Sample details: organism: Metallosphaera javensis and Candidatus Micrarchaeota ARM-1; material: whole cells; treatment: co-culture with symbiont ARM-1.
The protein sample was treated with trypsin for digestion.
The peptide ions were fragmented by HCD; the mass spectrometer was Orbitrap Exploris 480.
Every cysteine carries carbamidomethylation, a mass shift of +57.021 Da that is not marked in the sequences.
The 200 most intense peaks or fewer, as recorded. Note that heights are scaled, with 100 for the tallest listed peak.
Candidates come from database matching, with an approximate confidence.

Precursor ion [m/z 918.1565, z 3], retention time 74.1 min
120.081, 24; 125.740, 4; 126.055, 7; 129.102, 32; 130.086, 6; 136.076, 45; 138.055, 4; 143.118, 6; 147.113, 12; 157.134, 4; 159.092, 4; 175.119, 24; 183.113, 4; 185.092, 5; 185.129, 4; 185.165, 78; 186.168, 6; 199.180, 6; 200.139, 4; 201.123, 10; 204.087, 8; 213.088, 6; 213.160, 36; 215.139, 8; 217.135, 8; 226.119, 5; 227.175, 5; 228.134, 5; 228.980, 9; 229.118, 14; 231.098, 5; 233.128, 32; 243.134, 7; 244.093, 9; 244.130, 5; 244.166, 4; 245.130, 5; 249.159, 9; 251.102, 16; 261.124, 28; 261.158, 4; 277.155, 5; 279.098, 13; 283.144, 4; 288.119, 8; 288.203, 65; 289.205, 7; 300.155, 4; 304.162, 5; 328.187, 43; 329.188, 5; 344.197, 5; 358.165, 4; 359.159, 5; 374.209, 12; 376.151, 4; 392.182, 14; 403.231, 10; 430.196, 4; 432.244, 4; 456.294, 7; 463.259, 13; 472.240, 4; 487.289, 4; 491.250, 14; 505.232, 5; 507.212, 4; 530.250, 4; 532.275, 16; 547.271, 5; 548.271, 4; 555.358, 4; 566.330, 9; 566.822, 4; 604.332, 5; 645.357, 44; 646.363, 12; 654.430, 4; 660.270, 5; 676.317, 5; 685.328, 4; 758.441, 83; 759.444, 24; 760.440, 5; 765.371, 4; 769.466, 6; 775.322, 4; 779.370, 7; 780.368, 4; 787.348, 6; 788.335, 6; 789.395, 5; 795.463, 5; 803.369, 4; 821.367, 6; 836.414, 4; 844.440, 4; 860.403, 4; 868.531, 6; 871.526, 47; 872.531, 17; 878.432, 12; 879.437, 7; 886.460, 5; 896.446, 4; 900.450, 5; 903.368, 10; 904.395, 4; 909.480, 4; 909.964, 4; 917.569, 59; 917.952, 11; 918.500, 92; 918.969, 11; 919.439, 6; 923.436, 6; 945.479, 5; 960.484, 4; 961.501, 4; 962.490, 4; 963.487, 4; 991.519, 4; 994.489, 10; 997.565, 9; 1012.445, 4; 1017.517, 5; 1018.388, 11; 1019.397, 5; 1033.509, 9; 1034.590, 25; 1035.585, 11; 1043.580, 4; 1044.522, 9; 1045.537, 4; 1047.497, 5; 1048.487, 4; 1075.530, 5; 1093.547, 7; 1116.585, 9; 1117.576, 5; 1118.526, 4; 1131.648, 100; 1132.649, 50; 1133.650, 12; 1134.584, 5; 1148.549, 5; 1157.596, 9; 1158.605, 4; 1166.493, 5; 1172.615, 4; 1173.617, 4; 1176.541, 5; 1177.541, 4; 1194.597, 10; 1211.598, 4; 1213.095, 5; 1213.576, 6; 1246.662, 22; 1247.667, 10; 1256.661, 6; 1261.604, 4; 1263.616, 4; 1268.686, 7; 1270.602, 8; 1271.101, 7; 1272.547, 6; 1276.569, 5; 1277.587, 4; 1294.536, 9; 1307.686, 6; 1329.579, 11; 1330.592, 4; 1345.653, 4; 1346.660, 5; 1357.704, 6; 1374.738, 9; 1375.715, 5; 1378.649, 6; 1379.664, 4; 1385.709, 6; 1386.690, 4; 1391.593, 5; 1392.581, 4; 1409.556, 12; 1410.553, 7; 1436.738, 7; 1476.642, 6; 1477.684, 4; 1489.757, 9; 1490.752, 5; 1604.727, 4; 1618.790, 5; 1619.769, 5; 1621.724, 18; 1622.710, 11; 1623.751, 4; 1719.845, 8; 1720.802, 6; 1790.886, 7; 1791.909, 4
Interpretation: LAYAEHPYVIVEVDGVEVDVVPALR 0.99
Mods: none
Molecular formula: C127H198N30O38
Monoisotopic mass: 2751.4483 Da
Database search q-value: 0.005
Precursor neutral mass: 2751.448 Da
Order not fixed by the main ion series: L1-A2, Y3-H6, P7-V9, D14-V16, P22-A23
Interpreted peaks: 136.076 -> imm(Y), 157.134 -> a2, 175.119 -> y1, 185.129 -> b2, 288.203 -> y2, 289.205 -> y2 isotope, 456.294 -> y4, 555.358 -> y5, 654.430 -> y6, 685.328 -> b6, 769.466 -> y7, 868.531 -> y8, 997.565 -> y9, 1034.590 -> y19++, 1044.522 -> b9, 1157.596 -> b10, 1158.605 -> b10 isotope, 1256.661 -> b11, 1268.686 -> y12, 1385.709 -> b12